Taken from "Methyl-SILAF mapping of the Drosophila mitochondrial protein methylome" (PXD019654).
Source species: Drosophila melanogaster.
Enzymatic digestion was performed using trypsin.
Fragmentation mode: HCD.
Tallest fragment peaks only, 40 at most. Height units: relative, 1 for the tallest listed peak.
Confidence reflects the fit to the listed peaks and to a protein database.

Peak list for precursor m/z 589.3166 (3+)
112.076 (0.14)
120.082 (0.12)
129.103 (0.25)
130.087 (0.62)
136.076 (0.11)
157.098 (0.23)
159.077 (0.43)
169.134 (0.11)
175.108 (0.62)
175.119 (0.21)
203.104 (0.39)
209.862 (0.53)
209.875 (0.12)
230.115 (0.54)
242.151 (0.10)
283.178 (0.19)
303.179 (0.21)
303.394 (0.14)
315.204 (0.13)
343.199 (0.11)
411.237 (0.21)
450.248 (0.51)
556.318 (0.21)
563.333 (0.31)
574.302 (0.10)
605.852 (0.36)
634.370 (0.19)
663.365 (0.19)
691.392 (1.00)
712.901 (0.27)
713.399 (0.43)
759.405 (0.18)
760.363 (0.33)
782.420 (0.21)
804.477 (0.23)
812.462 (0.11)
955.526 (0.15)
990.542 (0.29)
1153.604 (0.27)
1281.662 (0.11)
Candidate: TTPGKQYGEIGALFGAR 99%
Modified residues: none | Calculated mass: 1764.9159 Da | Precursor error: +6.8 ppm | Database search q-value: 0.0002 | Source protein: Rhythmically expressed gene 2 protein (Reg-2, Q94915)
Labelled peaks: 175.119 is y1, 303.179 is y3, 450.248 is y4, 563.333 is y5, 634.370 is y6, 691.392 is y7, 804.477 is y8, 990.542 is y10, 1153.604 is y11, 1281.662 is y12, 782.420 is y15²⁺, 203.104 is b2, 175.108 is a2, 242.151 is int. IGA, 283.178 is int. PGK, 411.237 is int. PGKQ, 574.302 is int. PGKQY, 120.082 is imm(F), 136.076 is imm(Y)